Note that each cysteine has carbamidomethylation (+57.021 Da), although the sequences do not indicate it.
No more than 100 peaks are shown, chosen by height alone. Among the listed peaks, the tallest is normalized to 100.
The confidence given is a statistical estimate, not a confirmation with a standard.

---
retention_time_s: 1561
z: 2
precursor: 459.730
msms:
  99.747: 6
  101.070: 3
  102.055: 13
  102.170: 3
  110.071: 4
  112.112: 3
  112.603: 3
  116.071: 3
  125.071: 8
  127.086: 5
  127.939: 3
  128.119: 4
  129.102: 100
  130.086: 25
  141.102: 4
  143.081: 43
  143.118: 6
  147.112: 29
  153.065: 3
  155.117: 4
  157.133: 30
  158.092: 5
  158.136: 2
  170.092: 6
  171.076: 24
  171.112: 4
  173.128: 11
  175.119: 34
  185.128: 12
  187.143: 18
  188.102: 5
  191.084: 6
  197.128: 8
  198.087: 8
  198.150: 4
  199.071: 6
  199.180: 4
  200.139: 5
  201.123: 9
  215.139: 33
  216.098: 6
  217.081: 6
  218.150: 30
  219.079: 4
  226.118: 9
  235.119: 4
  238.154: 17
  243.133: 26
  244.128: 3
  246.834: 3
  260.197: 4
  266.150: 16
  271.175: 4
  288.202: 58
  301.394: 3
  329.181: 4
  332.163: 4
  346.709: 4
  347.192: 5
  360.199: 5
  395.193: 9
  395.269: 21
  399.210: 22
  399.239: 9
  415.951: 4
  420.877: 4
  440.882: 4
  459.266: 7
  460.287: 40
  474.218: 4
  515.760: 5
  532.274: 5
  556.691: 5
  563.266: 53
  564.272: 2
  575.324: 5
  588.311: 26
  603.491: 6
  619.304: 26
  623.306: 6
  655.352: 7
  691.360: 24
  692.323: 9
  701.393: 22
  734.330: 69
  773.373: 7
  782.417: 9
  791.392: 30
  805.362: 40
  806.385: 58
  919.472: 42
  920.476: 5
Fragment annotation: 175.119 is y1, 288.202 is y2, 532.274 is y4, 619.304 is y5, 734.330 is y6, 805.362 is y7, 185.128 is b2, 158.092 is y1-NH3, 271.175 is y2-NH3, 157.133 is a2, 102.055 is E immonium, 158.136 is a2 M+1
Potential peptides:
1. LADSEDIR	secure
Modified residues: none
Chemical formula: C37H63N11O16
Theoretical neutral mass: 917.4454 Da
Intensity explained: 23%
Cleavages seen: 6 of 7
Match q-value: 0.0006
Observed mass: 917.445 Da
Stretches of unproven order: E5-D6

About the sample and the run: In terms of species, the sample is from Schistosoma mansoni. The sample: material: esophageal fragment of adult worm; time: adult, 45 days after mouse infection. The protein sample was treated with trypsin for digestion. The measurements were made on Q Exactive HF.